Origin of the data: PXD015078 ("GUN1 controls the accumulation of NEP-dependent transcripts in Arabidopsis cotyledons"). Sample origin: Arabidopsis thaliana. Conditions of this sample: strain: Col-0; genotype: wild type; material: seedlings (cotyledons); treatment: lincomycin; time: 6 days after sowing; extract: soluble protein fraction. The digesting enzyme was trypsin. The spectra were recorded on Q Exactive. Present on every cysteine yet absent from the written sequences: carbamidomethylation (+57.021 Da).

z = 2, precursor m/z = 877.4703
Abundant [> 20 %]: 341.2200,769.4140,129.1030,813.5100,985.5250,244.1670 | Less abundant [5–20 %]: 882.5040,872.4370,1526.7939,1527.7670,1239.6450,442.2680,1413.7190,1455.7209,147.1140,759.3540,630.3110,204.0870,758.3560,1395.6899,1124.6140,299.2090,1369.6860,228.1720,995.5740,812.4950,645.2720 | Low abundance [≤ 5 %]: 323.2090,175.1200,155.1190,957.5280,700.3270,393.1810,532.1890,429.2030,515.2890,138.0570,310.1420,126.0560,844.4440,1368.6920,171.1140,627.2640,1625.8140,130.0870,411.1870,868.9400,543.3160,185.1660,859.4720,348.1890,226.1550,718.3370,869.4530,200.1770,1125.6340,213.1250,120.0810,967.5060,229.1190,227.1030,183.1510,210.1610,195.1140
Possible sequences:
1) KVASEDEIIPETTPPK	99%
Monoisotopic mass: 1752.9145 Da
Mass error: +6.6 ppm
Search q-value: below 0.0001
Observed mass: 1752.926 Da
Residues the ladder does not order: P10-E11
Interpreted peaks:
| m/z | ion |
|---|---|
| 147.1140 | y1 |
| 244.1670 | y2 |
| 341.2200 | y3 |
| 442.2680 | y4 |
| 543.3160 | y5 |
| 769.4140 | y7 |
| 882.5040 | y8 |
| 995.5740 | y9 |
| 1124.6140 | y10 |
| 1239.6450 | y11 |
| 1368.6920 | y12 |
| 1455.7209 | y13 |
| 1625.8140 | y15 |
| 228.1720 | b2 |
| 299.2090 | b3 |
| 515.2890 | b5 |
| 630.3110 | b6 |
| 759.3540 | b7 |
| 872.4370 | b8 |
| 985.5250 | b9 |
| 1413.7190 | b13 |
| 129.1030 | y1-H2O |
| 130.0870 | y1-NH3 |
| 226.1550 | y2-H2O |
| 323.2090 | y3-H2O |
| 210.1610 | b2-H2O |
| 967.5060 | b9-H2O |
| 1395.6899 | b13-H2O |
| 200.1770 | a2 |
| 844.4440 | a8 |
| 957.5280 | a9 |
| 171.1140 | int. VA |
| 195.1140 | int. PP |
| 227.1030 | int. PE |
| 429.2030 | int. PETT |